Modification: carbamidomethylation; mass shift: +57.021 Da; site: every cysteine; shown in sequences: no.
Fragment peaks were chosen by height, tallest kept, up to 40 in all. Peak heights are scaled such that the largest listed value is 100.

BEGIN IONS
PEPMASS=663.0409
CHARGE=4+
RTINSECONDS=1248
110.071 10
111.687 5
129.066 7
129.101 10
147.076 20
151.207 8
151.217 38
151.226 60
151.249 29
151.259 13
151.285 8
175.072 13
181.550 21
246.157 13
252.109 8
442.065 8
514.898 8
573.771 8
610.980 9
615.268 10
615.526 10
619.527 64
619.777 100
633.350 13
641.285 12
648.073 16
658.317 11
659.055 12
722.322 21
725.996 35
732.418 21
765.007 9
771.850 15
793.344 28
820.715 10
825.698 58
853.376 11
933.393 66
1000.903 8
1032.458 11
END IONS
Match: SSPSDTRPKCGFCHVGEEENEAR [90%]
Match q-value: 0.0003; Protein: PHD finger protein 6 (PHF6, Q8IWS0); Taxon: Homo sapiens; Stretches of unproven order: S4-D5, T6-H14, G16-E21, A22-R23
Peak annotations:
246.157 → y2 +AR
933.393 → y8
1032.458 → y9 +V
725.996 → y18^3
793.344 → y20^3 +SD
619.527 → y21^4 +P
641.285 → y22^4 +S
175.072 → b2 +SS
147.076 → a2
110.071 → Imm-H
619.777 → y21^4 M+1

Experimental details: Species sampled: Homo sapiens. Recorded for this sample: strain: HAP1; material: cells; genotype: ADO knockout, transfected with JUNB-FLAG plasmid; health: chronic myelogenous leukemia derived cell line; treatment: non-targeting control siRNA; dose: 25 nM siRNA; medium: IMDM; extract: JUNB-FLAG immunoprecipitation (Flag-Trap), Arg-C digest. Recorded with HCD fragmentation (instrument: Orbitrap Eclipse).